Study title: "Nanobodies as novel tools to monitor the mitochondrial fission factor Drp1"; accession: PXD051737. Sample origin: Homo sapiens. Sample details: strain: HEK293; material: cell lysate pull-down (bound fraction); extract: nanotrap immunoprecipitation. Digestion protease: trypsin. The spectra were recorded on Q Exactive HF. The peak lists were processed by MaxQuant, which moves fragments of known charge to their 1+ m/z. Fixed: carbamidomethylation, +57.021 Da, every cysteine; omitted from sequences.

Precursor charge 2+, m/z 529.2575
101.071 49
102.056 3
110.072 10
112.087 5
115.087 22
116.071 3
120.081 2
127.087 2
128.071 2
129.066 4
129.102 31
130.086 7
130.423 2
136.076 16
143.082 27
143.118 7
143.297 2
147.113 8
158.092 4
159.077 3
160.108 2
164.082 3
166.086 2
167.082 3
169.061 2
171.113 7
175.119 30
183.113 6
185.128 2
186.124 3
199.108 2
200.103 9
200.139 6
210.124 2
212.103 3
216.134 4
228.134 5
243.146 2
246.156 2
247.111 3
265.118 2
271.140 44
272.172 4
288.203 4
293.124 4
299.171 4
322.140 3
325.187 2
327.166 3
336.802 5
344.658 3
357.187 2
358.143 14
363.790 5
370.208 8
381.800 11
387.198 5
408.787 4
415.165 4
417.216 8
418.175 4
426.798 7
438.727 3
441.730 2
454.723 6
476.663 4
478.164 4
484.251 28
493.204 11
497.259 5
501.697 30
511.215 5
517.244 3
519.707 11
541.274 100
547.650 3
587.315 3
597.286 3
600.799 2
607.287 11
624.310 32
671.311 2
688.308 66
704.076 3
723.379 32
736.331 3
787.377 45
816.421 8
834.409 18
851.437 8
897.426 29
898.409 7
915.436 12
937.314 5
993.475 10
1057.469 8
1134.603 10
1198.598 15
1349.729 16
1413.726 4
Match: AAQVM(ox)GPPDR
ID confidence: confident, 99%
Modifications: oxidation on M5 | Chemical formula: C43H72N14O15S | Theoretical neutral mass: 1056.5022 Da | Explained intensity: 58% | Cleavages seen: 7 of 9 | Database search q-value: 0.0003 | Protein match: Far upstream element-binding protein 3 (FUBP3, Q96I24) | Observed mass: 1056.500 Da
Peak labels:
541.274	y5
688.308	y6
101.071	Q immonium
787.377	y7
271.140	b3
723.379	y7-CH4SO
624.310	y6-CH4SO
175.119	y1
897.426	y8-H2O
484.251	y4
143.082	b2
115.087	a2
915.436	y8
200.103	int(AQ)
370.208	b4
851.437	y8-CH4SO
898.409	y8-NH3
200.139	int(QV-CO)
112.087	R-NH3 immonium
228.134	int(QV)
387.198	y3
497.259	p-CH4SO^2+
158.092	y1-NH3
299.171	int(AQV)
344.658	y6^2+
517.244	b5
247.111	int(VM(ox))
243.146	a3